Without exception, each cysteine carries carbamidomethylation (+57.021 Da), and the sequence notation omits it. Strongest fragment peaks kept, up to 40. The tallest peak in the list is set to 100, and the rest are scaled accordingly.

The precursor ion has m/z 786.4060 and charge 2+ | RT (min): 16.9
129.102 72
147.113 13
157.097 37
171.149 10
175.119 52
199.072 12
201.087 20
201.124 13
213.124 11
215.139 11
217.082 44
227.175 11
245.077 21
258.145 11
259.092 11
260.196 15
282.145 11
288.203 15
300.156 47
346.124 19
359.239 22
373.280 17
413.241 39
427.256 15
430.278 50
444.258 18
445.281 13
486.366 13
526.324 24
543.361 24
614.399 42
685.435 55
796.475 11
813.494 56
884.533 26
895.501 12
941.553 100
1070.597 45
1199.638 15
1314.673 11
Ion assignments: [(175.119, "y1"), (288.203, "y2"), (359.239, "y3"), (430.278, "y4"), (543.361, "y5"), (614.399, "y6"), (685.435, "y7"), (813.494, "y8"), (884.533, "y9"), (941.553, "y10"), (1070.597, "y11"), (1199.638, "y12"), (1314.673, "y13"), (157.097, "b2"), (258.145, "b3"), (796.475, "y8-NH3"), (129.102, "a2"), (199.072, "internal TD-H2O"), (201.124, "internal VT"), (217.082, "internal TD"), (245.077, "internal DE"), (259.092, "internal EE"), (346.124, "internal TDE")]
Plausible peptides:
#1 GVTDEEGAQAAIAAIR - 99%
Modified residues: none
Elemental formula: C65H110N20O25
Calculated mass: 1570.7951 Da
Precursor mass error: +1.5 ppm
Matched intensity: 72%
Residues whose order the peaks leave open: G1-V2

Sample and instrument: The protease used was trypsin. The spectra come from Q Exactive, and fragmentation was by HCD.